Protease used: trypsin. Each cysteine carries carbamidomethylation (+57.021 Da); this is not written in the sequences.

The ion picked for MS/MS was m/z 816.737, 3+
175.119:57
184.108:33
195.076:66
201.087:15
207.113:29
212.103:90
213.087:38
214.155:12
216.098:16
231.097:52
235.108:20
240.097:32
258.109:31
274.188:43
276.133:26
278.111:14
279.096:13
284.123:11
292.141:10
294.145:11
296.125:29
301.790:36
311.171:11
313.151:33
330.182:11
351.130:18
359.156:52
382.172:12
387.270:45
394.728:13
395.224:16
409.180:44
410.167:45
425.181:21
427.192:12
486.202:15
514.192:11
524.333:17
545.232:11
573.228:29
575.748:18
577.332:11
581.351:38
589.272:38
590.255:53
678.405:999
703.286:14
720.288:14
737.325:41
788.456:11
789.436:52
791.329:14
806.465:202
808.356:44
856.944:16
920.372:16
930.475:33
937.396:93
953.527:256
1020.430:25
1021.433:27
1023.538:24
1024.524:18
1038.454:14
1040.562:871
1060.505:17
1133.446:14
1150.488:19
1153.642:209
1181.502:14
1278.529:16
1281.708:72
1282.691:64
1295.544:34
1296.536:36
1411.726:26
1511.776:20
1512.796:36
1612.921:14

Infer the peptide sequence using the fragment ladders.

Neutral mass 2447.189 Da (precursor m/z 816.737, 3+).

y ions: C-terminus first, starting mass water plus a proton (19.018):
y1 175.119: +156.101 = R
y2 274.188: +99.069 = V
y3 387.270: +113.082 = L/I
y4 524.333: +137.063 = H
y5 581.351: +57.018 = G
y6 678.405: +97.054 = P
y7 806.465: +128.060 = Q
y8 953.527: +147.062 = F
y9 1040.562: +87.035 = S
y10 1153.642: +113.080 = L/I
y11 1281.708: +128.066 = Q
The last y ion falls 1166.49 short of MH+, which corresponds to a stretch of undetermined residues

Stepping through the b ions from the N-terminus, beginning from a proton (1.007):
b2 212.103: +211.096 = a gap that could be N + P
b3 313.151: +101.048 = T
b4 427.192: +114.041 = N
b5 590.255: +163.063 = Y
b6 737.325: +147.070 = F
b7 808.356: +71.031 = A
b8 937.396: +129.040 = E
b9 1038.454: +101.058 = T
b11 1295.544: +257.090 = a gap that could be C(+57.02) + P, or E + Q

Joining the ladders at b 1038.454 and y 1281.708: 129.04 = E

What the steps support is [gap 211.096]TNYFAETEQLSFQPGHLVR; they leave the rest open. L stands for leucine or isoleucine, which have the same mass.

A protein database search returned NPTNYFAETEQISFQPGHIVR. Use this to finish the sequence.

NP weighs 211.096, for the gap of 211.096.
Whole peptide: calculated 2447.187 Da, measured 2447.189.

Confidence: 99%
Ions assigned:
175.119  y(1)
184.108  a(2)
195.076  b(2)-NH3
201.087  int(AE)
207.113  int(SF-CO)
212.103  b(2)
213.087  int(ET-H2O)
216.098  int(TN)
231.097  int(ET)
235.108  int(SF)
240.097  int(EQ-H2O)
258.109  int(EQ)
274.188  y(2)
276.133  int(FQ)
278.111  int(NY)
292.141  int(PGH)
296.125  b(3)-NH3
313.151  b(3)
359.156  int(TEQ)
387.270  y(3)
395.224  y(7)-NH3++
409.180  b(4)-H2O
410.167  b(4)-NH3
425.181  int(NYF)
427.192  b(4)
524.333  y(4)
573.228  b(5)-NH3
577.332  y(10)++
581.351  y(5)
590.255  b(5)
678.405  y(6)
720.288  b(6)-NH3
737.325  b(6)
789.436  y(7)-NH3
791.329  b(7)-NH3
806.465  y(7)
808.356  b(7)
920.372  b(8)-NH3
937.396  b(8)
953.527  y(8)
1020.430  b(9)-H2O
1021.433  b(9)-NH3
1023.538  y(9)-NH3
1038.454  b(9)
1040.562  y(9)
1153.642  y(10)
1278.529  b(11)-NH3
1281.708  y(11)
1295.544  b(11)
1296.536  b(11) isotope
1511.776  y(13)